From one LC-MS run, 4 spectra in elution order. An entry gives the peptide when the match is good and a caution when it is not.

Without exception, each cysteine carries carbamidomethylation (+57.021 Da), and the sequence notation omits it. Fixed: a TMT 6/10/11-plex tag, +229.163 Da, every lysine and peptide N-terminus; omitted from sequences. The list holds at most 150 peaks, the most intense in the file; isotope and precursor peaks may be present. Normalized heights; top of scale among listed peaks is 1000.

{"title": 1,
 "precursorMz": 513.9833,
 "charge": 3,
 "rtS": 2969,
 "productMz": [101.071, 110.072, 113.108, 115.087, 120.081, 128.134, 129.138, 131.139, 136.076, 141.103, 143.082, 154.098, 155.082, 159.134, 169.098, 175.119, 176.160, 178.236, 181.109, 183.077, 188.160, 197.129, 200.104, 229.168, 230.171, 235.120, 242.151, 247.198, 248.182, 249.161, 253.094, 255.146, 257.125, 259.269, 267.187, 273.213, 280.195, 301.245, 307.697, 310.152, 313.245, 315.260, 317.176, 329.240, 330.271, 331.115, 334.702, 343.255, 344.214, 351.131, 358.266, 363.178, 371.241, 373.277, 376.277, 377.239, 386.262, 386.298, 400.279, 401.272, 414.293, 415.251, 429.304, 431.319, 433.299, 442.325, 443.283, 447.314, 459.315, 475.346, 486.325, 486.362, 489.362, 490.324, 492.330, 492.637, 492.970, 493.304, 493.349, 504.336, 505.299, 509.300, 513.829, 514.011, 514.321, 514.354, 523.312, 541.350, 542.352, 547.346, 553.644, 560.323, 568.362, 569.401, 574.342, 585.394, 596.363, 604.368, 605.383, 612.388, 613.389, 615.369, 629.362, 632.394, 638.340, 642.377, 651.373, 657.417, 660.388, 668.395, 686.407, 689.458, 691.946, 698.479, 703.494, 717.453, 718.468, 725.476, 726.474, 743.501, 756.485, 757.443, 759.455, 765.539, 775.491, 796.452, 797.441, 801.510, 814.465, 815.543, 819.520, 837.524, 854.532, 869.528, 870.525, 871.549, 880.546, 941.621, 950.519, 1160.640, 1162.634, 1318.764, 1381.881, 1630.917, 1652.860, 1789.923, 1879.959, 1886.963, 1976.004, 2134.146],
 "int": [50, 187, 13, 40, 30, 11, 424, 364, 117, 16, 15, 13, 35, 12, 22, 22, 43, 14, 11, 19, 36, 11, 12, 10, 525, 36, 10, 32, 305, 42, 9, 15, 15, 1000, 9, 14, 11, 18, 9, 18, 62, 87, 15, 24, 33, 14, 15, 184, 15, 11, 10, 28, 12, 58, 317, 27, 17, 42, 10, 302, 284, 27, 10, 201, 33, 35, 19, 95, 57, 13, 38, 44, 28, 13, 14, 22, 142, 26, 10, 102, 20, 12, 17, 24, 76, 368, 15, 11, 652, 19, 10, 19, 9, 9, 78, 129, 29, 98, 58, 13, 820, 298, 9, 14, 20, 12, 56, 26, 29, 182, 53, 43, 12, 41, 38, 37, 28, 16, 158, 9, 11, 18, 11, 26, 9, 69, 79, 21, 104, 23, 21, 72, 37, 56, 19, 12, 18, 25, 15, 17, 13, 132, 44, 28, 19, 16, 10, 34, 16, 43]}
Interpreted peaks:
| m/z | ion |
|---|---|
| 376.277 | y1+ |
| 447.314 | y2+ |
| 504.336 | y3+ |
| 615.369 | y4+ |
| 686.407 | y5+ |
| 814.465 | y6+ |
| 343.255 | b1+ |
| 414.293 | b2+ |
| 542.352 | b3+ |
| 613.389 | b4+ |
| 726.474 | b5+ |
| 854.532 | b6+ |
| 358.266 | y1-H2O+ |
| 429.304 | y2-H2O+ |
| 486.325 | y3-H2O+ |
| 797.441 | y6-NH3+ |
| 596.363 | b4-NH3+ |
| 315.260 | a1+ |
| 386.298 | a2+ |
| 585.394 | a4+ |
| 698.479 | a5+ |
| 101.071 | immonium Q |
| 230.171 | tag ion |
| 128.134 | reporter |
| 129.138 | reporter |
| 131.139 | reporter |
Candidates, best first:
1. LAQAIQAQ[-17.0265]GAK | more likely than not, 75%

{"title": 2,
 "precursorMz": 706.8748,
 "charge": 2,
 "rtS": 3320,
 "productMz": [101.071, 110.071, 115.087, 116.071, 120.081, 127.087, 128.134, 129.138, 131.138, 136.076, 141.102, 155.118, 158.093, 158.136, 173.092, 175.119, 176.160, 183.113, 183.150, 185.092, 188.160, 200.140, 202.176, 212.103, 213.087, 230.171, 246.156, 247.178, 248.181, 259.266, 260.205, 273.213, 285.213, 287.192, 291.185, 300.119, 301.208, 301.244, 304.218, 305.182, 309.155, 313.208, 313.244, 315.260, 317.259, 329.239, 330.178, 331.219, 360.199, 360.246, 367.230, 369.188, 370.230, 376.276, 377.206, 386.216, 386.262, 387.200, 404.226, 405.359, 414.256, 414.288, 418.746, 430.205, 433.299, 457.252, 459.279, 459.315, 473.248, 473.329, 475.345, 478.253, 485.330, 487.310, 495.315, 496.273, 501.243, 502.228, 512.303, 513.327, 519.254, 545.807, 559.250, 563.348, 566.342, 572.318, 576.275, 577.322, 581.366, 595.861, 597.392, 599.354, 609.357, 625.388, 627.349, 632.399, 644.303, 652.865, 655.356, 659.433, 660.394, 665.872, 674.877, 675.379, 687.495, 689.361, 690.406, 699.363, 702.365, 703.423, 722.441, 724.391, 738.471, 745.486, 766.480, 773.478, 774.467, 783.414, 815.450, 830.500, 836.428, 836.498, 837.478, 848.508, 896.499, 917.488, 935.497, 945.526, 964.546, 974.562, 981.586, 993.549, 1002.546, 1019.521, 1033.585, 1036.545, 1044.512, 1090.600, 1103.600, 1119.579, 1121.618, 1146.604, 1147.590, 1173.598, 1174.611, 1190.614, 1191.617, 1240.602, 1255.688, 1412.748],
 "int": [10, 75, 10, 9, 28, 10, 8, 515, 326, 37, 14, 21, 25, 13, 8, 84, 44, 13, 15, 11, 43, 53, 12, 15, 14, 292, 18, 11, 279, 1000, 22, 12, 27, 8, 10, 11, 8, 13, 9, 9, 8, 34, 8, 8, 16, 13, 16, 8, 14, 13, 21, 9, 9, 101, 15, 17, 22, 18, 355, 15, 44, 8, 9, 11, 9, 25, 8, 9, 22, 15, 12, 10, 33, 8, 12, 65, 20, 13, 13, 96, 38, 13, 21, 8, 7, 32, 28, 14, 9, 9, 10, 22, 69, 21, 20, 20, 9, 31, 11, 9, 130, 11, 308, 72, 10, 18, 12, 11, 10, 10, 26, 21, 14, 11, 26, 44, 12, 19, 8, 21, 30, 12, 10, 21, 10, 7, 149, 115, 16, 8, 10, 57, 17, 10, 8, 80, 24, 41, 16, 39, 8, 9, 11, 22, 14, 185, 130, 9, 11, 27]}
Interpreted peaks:
| m/z | ion |
|---|---|
| 175.119 | y1+ |
| 246.156 | y2+ |
| 404.226 | y4+ |
| 519.254 | y5+ |
| 576.275 | y6+ |
| 689.361 | y7+ |
| 836.428 | y8+ |
| 935.497 | y9+ |
| 1036.545 | y10+ |
| 377.206 | b1+ |
| 478.253 | b2+ |
| 577.322 | b3+ |
| 724.391 | b4+ |
| 837.478 | b5+ |
| 158.093 | y1-NH3+ |
| 330.178 | y3-NH3+ |
| 386.216 | y4-H2O+ |
| 387.200 | y4-NH3+ |
| 501.243 | y5-H2O+ |
| 502.228 | y5-NH3+ |
| 559.250 | y6-NH3+ |
| 917.488 | y9-H2O+ |
| 1019.521 | y10-NH3+ |
| 414.256 | b2-CH4SO+ |
| 513.327 | b3-CH4SO+ |
| 660.394 | b4-CH4SO+ |
| 773.478 | b5-CH4SO+ |
| 830.500 | b6-CH4SO+ |
| 945.526 | b7-CH4SO+ |
| 1002.546 | b8-CH4SO+ |
| 1103.600 | b9-CH4SO+ |
| 674.877 | parent-CH4SO++ |
| 1412.748 | parent+ |
| 120.081 | immonium F |
| 230.171 | tag ion |
| 128.134 | reporter |
| 129.138 | reporter |
| 131.138 | reporter |
| 675.379 | parent-CH4SO++ isotope |
Candidates, best first:
1. M[+15.9949]TVFIGN[+0.9840]GTAR | almost certain, 99%

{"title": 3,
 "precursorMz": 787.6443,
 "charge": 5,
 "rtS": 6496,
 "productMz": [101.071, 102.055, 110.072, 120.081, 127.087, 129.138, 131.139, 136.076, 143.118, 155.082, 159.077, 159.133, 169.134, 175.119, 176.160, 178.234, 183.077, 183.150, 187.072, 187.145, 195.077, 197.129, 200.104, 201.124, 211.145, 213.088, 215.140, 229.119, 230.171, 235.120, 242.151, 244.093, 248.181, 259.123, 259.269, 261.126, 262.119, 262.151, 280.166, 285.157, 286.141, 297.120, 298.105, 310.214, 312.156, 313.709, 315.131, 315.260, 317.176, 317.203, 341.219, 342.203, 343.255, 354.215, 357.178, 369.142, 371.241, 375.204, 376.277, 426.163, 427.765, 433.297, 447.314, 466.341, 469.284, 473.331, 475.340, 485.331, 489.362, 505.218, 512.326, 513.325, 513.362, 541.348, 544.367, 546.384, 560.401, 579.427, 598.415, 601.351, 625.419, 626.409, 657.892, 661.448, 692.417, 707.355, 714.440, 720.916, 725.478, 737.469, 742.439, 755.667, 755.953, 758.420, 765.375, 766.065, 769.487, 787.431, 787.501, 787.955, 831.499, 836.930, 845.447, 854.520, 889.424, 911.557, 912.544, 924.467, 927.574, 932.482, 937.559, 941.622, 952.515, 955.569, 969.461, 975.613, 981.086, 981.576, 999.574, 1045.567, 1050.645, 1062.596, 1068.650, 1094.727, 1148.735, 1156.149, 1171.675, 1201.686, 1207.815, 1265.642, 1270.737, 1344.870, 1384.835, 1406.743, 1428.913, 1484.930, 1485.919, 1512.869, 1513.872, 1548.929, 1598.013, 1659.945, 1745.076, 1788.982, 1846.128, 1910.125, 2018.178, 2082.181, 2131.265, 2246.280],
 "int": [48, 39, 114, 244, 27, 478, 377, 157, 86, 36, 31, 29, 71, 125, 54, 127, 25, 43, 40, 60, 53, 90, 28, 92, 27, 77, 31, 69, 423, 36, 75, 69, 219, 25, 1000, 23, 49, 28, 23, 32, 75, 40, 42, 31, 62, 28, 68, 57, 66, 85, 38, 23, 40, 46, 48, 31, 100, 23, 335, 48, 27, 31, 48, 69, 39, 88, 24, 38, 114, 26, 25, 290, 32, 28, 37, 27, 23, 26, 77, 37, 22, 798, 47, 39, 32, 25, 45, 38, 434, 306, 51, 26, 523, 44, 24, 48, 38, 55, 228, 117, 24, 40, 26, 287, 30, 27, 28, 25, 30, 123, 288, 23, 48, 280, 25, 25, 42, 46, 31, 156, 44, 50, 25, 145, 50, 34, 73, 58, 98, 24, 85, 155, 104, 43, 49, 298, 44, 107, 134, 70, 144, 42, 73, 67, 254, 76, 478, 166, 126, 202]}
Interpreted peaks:
| m/z | ion |
|---|---|
| 175.119 | y1+ |
| 371.241 | y3+ |
| 541.348 | y5+ |
| 737.469 | y7+ |
| 1094.727 | y8+ |
| 1207.815 | y9+ |
| 1344.870 | y10+ |
| 1548.929 | y12+ |
| 1910.125 | y15+ |
| 2082.181 | y17+ |
| 317.203 | b1+ |
| 513.325 | b3+ |
| 626.409 | b4+ |
| 725.478 | b5+ |
| 854.520 | b6+ |
| 955.569 | b7+ |
| 1068.650 | b8+ |
| 354.215 | y3-NH3+ |
| 1484.930 | y12-CH4SO+ |
| 1598.013 | y13-CH4SO+ |
| 1745.076 | y14-CH4SO+ |
| 1846.128 | y15-CH4SO+ |
| 2018.178 | y17-CH4SO+ |
| 2131.265 | y18-CH4SO+ |
| 2246.280 | y19-CH4SO+ |
| 937.559 | b7-H2O+ |
| 1050.645 | b8-H2O+ |
| 485.331 | a3+ |
| 598.415 | a4+ |
| 927.574 | a7+ |
| 242.151 | int(AGI) |
| 244.093 | int(DAG) |
| 286.141 | int(GID) |
| 310.214 | int(PVL) |
| 315.131 | int(QAD) |
| 342.203 | int(LVE) |
| 357.178 | int(DAGI) |
| 101.071 | immonium Q |
| 102.055 | immonium E |
| 110.072 | immonium H |
| 120.081 | immonium F |
| 230.171 | tag ion |
| 129.138 | reporter |
| 131.139 | reporter |
Candidates, best first:
1. SPVLVETIQADAGIDIGDTFIGM[+15.9949]HLKPVAVPVR at M+1 | highly likely, 85%

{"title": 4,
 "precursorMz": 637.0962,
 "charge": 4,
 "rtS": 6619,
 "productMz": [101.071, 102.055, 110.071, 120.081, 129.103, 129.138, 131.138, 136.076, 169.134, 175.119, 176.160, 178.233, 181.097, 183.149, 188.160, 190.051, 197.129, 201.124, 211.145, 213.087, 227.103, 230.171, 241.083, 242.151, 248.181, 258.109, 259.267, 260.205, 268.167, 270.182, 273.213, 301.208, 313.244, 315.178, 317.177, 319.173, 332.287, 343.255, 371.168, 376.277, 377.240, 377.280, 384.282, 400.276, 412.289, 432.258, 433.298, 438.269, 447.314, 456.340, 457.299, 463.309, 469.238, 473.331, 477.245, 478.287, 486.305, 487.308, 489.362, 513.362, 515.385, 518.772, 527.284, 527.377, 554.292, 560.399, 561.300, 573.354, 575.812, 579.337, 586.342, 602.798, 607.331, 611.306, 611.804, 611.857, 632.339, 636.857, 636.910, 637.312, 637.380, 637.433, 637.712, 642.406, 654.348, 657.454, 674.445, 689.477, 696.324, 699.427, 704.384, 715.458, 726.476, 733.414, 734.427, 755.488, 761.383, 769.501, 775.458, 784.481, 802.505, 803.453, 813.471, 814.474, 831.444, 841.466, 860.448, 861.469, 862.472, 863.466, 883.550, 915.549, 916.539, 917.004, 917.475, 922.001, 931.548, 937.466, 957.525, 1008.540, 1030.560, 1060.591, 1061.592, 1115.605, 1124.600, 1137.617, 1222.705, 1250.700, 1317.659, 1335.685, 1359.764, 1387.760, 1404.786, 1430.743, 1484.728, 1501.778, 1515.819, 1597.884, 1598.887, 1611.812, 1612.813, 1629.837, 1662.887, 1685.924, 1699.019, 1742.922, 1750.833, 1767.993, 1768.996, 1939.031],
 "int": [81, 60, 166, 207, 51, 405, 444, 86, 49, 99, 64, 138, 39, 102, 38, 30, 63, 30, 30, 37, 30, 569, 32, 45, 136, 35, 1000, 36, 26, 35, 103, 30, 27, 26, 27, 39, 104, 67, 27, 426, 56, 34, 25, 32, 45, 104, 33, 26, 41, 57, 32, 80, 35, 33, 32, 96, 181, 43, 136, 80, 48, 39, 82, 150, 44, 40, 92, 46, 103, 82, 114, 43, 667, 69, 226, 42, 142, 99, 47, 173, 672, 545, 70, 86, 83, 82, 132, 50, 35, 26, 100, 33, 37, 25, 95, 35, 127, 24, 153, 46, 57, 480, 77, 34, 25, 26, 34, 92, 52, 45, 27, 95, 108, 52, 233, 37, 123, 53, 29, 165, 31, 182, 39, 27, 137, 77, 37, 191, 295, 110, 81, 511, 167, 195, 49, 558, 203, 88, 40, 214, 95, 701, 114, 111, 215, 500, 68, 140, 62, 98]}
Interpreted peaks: none
Candidates, best first: no reliable match

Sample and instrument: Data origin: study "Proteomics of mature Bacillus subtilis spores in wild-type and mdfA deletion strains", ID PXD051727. Origin (species): Bacillus subtilis PY79. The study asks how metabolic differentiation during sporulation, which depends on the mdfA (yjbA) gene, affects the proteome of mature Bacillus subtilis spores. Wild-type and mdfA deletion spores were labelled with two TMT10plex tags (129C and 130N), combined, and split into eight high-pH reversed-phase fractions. Experimental condition: strain: PY79; material: mature spores; extract: high pH reversed-phase peptide fraction; fraction: 6. The proteins were cleaved with trypsin. Note that the instrument was Orbitrap Fusion.